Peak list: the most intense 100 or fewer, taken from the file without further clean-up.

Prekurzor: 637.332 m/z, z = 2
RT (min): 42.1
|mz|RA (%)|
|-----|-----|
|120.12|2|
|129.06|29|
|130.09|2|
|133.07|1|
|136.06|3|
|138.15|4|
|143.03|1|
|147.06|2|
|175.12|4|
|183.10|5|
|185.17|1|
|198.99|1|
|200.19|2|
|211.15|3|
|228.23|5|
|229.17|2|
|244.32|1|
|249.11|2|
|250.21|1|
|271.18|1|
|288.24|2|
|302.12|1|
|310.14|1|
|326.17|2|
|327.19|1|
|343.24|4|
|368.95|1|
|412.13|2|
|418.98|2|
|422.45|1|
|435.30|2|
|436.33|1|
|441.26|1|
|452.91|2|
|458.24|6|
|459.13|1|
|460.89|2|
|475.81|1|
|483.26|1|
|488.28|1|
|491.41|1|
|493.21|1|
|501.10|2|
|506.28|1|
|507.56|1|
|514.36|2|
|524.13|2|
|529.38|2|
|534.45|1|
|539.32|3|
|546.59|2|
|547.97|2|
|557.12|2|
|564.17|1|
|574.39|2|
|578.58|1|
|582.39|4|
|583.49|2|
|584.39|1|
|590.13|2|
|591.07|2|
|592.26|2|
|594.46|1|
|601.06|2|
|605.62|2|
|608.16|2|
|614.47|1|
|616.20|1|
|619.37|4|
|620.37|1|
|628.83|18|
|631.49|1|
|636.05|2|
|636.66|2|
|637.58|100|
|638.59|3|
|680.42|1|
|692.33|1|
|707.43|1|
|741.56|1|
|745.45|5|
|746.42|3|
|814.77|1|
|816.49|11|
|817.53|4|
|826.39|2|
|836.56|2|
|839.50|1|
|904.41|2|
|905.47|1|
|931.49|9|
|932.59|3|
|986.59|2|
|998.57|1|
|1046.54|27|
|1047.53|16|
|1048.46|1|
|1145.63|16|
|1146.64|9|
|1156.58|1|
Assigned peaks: 175.12 = y1 +R; 288.24 = y2 +I; 435.30 = y3 +F; 582.39 = y4 +F; 745.45 = y5 +Y; 816.49 = y6 +A; 931.49 = y7 +D; 1046.54 = y8 +D; 1145.63 = y9 +V; 228.23 = b2 +KV; 343.24 = b3 +D; 458.24 = b4 +D; 529.38 = b5 +A; 692.33 = b6 +Y; 839.50 = b7 +F; 986.59 = b8 +F; 271.18 = y2-NH3; 211.15 = b2-NH3; 326.17 = b3-NH3; 441.26 = b4-NH3; 200.19 = a2; 120.12 = Imm-F; 136.06 = Imm-Y; 459.13 = b4 13C; 746.42 = y5 13C; 817.53 = y6 13C; 932.59 = y7 13C; 1047.53 = y8 13C; 1146.64 = y9 13C
Best candidate: KVDDAYFFIR
Match probability: 0.99
Alternatives: none close
Modified residues: none | Chemical formula: C61H88N14O16 | Calculated mass: 1272.6503 Da | Matched intensity: 37% | Taxon: Ruminiclostridium cellulolyticum | Observed mass: 1272.649 Da | Order not fixed by the main ion series: none

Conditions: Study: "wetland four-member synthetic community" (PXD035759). Conditions of this sample: organism: Ruminiclostridium cellulolyticum + Desulfovibrio vulgaris + Methanospirillum hungatei + Methanosaeta concilii; strain: H10 + Hildenborough + JF-1 + GP6; material: cells (quad-culture cell pellet); medium: modified VM medium with 10 g/L cellulose. Protease for the digest: trypsin. Data were collected with HCD fragmentation on LTQ Orbitrap Elite. Fragment masses are of low resolution, good to about 0.5 m/z.